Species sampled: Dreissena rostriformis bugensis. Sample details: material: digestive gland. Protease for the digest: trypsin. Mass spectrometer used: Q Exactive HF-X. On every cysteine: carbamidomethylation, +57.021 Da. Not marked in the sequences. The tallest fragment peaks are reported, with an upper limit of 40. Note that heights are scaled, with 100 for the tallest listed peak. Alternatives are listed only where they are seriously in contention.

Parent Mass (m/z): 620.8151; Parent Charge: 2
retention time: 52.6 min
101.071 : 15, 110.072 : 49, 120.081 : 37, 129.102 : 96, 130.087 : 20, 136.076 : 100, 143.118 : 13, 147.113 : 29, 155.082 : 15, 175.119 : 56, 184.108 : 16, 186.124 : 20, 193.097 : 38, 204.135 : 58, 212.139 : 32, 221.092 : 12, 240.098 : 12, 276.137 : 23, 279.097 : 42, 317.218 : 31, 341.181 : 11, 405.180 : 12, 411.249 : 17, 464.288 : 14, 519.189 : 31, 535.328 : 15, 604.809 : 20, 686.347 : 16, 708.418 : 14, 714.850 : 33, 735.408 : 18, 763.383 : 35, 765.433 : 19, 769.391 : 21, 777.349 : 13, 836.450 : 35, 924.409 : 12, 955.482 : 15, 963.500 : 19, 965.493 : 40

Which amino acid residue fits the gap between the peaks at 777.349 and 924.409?
The gap is 147.060, which matches phenylalanine (F), residue mass 147.068.

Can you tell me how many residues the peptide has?
Number of residues: 11.

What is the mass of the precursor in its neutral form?
The m/z less the proton mass (1.00728), all multiplied by 2, is 1239.616 Da.

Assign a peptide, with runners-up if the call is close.
* M(+15.99)KETAEAFLGK, 99%

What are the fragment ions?
129.10 = y1-18, 204.14 = y2, 965.49 = y9, 120.08 = immonium F, 836.45 = y8, 212.14 = b2-64, 317.22 = y3, 147.11 = y1, 276.14 = b2, 130.09 = y1-17, 186.12 = y2-18, 735.41 = y7, 535.33 = y5, 464.29 = y4, 777.35 = b7, 405.18 = b3, 924.41 = b8, 341.18 = b3-64

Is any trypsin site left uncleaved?
Missed cleavage count: 1; located after K2.

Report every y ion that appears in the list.
y1, y2, y3, y4, y5, y7, y8 and y9.